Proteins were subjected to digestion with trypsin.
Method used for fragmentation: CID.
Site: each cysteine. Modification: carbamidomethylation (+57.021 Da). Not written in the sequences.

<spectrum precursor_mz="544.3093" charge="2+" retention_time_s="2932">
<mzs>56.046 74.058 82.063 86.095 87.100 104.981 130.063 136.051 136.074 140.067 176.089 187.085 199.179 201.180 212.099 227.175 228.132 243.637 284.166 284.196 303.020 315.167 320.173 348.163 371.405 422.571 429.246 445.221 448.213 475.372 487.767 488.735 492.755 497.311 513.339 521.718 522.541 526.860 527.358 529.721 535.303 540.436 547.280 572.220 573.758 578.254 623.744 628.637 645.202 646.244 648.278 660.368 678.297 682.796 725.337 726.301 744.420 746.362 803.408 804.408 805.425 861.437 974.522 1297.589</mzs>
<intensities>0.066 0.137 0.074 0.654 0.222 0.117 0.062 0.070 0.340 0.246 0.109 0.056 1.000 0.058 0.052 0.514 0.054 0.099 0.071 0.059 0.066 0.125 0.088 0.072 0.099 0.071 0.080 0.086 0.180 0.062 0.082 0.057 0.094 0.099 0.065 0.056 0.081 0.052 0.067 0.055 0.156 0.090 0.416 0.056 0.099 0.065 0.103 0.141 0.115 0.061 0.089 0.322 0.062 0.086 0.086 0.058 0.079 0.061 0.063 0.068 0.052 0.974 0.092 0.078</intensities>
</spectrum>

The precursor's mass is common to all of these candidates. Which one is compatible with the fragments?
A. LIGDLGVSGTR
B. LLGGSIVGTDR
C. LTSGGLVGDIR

Answer: B (LLGGSIVGTDR). Series b and y, matched ions: 6 for A, 9 for B and 2 for C.

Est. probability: 99%
Marked peaks: {"86.095": "L/I immonium", "199.179": "a(2)", "227.175": "b(2)", "228.132": "int(LGG)", "284.196": "b(3)", "315.167": "int(LGGS)", "448.213": "y(4)", "487.767": "y(10)++", "535.303": "prec-H2O++", "547.280": "y(5)", "660.368": "y(6)", "804.408": "y(8)", "861.437": "y(9)", "974.522": "y(10)"}